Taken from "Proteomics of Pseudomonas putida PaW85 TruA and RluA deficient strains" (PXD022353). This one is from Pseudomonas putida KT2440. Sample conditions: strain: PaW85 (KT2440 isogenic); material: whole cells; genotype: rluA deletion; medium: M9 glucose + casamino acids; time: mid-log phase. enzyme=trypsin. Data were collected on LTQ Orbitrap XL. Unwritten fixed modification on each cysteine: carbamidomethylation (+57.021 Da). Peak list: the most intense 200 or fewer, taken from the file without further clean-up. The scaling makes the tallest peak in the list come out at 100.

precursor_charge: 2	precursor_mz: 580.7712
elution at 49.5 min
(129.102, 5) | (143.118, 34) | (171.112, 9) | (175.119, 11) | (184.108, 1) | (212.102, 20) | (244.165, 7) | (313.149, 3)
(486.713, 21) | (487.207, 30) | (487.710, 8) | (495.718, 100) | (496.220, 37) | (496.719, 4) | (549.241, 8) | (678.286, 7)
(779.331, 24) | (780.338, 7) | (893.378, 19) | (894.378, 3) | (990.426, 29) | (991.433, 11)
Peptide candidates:
1. AVPNTEQMDR - 99%
Elemental formula: C46H77N15O18S; Error: -1.1 ppm; Neutral mass: 1159.528 Da; Order not fixed by the main ion series: A1-V2, Q7-D9
Matched peaks:
- a2, 143.118
- b2, 171.112
- y1, 175.119
- internal-PN-CO, 184.108
- internal-PN, 212.102
- internal-PNT, 313.149
- y8-H2O²⁺, 486.713
- y8-NH3²⁺, 487.207
- y8-NH3²⁺ M+1, 487.710
- y8²⁺, 495.718
- y8²⁺ M+1, 496.220
- y8²⁺ M+2, 496.719
- y4, 549.241
- y5, 678.286
- y6, 779.331
- y6 M+1, 780.338
- y7, 893.378
- y7 M+1, 894.378
- y8, 990.426
- y8 M+1, 991.433